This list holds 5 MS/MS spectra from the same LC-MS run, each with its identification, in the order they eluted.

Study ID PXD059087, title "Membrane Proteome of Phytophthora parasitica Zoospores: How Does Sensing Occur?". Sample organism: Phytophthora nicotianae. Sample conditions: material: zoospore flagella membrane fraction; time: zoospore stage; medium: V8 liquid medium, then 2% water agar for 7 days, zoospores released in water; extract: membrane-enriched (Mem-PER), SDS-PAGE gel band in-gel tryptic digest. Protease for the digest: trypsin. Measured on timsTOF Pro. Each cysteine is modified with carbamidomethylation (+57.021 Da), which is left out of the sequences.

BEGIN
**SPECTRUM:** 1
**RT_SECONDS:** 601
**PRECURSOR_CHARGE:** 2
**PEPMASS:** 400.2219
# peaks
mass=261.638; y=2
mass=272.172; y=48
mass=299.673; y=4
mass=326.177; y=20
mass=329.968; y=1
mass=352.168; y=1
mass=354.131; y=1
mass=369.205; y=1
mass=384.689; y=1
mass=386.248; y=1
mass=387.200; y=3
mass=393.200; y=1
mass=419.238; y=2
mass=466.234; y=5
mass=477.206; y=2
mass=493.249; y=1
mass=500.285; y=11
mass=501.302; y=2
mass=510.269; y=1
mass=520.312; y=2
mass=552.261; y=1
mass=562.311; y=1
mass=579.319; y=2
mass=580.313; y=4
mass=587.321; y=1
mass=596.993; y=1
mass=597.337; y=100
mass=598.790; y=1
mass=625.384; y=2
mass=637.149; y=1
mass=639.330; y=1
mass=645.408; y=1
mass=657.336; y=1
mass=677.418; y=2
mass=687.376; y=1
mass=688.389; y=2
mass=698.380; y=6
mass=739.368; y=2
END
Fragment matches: y2 +PR (272.172), y3 +D (387.200), y4 +L (500.285), y5 +P (597.337), y6 +T (698.380), y5-NH3 (580.313)
Peptide: TTPLDPR (confident, 99%)
PTMs: none; Intensity explained: 71%

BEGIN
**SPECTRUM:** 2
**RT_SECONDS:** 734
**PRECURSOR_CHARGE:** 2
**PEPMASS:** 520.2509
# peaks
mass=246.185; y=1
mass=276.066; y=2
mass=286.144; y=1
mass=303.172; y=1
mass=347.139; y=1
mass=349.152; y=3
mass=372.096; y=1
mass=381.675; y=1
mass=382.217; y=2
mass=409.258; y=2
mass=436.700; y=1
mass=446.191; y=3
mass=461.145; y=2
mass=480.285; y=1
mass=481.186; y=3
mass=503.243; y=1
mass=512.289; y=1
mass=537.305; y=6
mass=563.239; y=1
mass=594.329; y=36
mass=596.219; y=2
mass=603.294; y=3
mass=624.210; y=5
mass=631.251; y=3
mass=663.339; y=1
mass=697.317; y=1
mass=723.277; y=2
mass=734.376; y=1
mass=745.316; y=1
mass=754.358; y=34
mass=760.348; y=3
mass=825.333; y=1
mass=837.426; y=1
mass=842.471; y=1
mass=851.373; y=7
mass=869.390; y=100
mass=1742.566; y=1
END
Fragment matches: y2 +VK (246.185), y4 +AY (480.285), y5 +G (537.305), y6 +G (594.329), y7 +C (754.358), y8 +D (869.390), b3 +GLD (286.144), b7 (631.251), y8-H2O (851.373), internal-DC (276.066), internal-GGAY (349.152)
Peptide: GLDCGGAYVK (confident, 99%)
PTMs: only the fixed ones; Intensity explained: 80%

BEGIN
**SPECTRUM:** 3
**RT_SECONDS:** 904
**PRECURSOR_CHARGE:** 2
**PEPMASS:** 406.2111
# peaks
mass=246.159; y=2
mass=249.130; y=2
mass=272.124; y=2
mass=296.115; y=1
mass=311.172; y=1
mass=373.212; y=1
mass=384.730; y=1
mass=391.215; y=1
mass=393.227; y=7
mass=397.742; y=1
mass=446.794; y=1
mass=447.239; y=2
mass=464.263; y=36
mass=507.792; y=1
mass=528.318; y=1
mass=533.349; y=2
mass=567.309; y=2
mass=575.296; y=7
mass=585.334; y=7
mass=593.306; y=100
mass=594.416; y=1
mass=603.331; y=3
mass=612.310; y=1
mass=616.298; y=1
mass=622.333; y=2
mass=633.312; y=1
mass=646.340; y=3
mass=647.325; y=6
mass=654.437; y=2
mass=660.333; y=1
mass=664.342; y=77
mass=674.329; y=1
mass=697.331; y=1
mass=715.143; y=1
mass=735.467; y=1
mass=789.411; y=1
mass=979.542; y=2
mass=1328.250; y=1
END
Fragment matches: y2 +AR (246.159), y3 +F (393.227), y4 +A (464.263), y5 +E (593.306), y6 +A (664.342), y4-NH3 (447.239), y5-H2O (575.296), y6-H2O (646.340), y6-NH3 (647.325), internal-AEA (272.124)
Peptide: FAEAFAR (confident, 99%)
PTMs: none; Intensity explained: 84%

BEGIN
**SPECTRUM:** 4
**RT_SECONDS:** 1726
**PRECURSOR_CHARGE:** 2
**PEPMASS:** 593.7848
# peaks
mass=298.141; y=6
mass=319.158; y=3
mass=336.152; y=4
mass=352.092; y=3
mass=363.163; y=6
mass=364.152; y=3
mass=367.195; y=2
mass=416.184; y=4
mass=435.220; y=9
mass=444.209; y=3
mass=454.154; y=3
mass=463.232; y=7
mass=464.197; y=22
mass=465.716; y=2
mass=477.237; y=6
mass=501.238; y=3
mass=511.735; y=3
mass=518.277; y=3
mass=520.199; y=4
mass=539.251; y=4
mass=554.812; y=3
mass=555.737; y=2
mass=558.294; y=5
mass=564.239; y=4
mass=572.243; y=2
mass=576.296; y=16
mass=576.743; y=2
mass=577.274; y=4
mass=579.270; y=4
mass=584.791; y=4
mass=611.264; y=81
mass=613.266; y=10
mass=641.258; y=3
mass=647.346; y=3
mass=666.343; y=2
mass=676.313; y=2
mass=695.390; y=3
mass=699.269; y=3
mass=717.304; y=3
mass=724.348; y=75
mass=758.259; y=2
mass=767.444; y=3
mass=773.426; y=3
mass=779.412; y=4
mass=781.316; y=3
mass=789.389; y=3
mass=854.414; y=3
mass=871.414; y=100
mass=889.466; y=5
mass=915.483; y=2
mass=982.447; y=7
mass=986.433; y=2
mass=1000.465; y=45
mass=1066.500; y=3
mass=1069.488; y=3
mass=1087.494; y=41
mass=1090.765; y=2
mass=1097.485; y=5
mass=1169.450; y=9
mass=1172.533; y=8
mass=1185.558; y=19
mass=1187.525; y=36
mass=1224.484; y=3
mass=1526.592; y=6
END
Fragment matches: y3 +ECR (464.197), y4 +F (611.264), y5 +L (724.348), y6 +F (871.414), y7 +E (1000.465), y8 +S (1087.494), b5 (576.296), y7-H2O (982.447), y8-H2O (1069.488), b3-H2O (298.141), b5-H2O (558.294), parent-H2O 2+ (584.791), internal-SEF (364.152), internal-SEFL (477.237)
Peptide: VSEFLFECR (confident, 99%)
PTMs: only the fixed ones; Intensity explained: 64%

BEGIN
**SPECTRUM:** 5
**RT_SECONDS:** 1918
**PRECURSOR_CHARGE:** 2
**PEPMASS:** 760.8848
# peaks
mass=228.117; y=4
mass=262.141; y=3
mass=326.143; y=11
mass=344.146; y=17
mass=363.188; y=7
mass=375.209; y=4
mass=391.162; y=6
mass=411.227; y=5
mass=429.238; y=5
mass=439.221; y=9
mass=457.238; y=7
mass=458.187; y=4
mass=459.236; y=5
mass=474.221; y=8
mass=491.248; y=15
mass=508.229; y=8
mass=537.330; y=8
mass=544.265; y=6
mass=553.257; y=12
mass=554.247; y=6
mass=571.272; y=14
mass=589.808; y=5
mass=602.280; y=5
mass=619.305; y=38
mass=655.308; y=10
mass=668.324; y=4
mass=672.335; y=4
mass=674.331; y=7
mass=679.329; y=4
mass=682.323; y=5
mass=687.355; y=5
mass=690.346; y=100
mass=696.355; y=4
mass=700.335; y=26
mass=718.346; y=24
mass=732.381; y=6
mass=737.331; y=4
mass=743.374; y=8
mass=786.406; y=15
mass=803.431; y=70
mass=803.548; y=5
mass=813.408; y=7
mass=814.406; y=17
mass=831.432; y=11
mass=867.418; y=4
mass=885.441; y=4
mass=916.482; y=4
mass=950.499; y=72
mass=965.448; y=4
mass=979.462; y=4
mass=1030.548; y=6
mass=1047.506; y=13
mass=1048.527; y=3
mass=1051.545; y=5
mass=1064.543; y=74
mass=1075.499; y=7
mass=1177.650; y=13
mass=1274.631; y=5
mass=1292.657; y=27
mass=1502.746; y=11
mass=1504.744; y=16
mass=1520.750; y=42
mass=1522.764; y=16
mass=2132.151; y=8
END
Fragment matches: y2 +DK (262.141), y3 +T (363.188), y4 +Q (491.248), y5 +Q (619.305), y6 +A (690.346), y7 +L (803.431), y8 +F (950.499), y9 +N (1064.543), y11 +DL (1292.657), y12 2+ +V (696.355), b3 +EVD (344.146), b4 +L (457.238), b5 +N (571.272), b6 +F (718.346), b7 +L (831.432), y4-NH3 (474.221), y5-NH3 (602.280), y6-H2O (672.335), y7-NH3 (786.406), y9-NH3 (1047.506), y11-H2O (1274.631), y12-H2O 2+ (687.355), b4-H2O (439.221), b5-H2O (553.257), b5-NH3 (554.247), b6-H2O (700.335), b7-H2O (813.408), b7-NH3 (814.406), b8-NH3 (885.441), a4 (429.238)
Peptide: EVDLNFLAQQTDK (confident, 99%)
PTMs: none; Intensity explained: 71%